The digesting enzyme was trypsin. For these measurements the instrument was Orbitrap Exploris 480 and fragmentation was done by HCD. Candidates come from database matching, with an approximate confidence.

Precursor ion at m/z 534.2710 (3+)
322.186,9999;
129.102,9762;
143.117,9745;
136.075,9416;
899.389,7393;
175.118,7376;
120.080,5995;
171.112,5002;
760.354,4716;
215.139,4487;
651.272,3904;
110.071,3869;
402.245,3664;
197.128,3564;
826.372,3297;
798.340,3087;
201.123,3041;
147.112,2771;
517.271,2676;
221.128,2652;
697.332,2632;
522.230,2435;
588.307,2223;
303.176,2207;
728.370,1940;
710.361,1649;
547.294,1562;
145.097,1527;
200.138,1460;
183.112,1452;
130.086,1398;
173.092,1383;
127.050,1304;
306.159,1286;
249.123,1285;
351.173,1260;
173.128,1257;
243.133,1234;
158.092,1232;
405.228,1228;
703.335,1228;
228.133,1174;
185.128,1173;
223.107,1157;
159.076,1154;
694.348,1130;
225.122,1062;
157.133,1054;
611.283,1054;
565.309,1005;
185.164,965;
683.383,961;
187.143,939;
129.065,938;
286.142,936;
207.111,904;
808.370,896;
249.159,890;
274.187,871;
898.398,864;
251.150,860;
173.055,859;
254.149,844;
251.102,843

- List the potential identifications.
  VNHLTYIGDADVGAR
Probability correct: 99%

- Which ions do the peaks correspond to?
  175.12 -> y1, 303.18 -> y3, 402.25 -> y4, 517.27 -> y5, 588.31 -> y6, 703.34 -> y7, 760.35 -> y8, 694.35 -> y13^2+, 351.17 -> b3, 565.31 -> b5, 728.37 -> b6, 158.09 -> y1-17, 286.14 -> y6-17^2+, 547.29 -> b5-18, 710.36 -> b6-18, 228.13 -> int(VGA), 110.07 -> imm. H, 136.08 -> imm. Y

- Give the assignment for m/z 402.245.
  Assignment for m/z 402.245: y4, i.e. the last 4 residues (VGAR), charge 1+.

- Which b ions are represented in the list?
  b3, b5 and b6.

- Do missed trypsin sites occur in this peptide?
  Count: 0.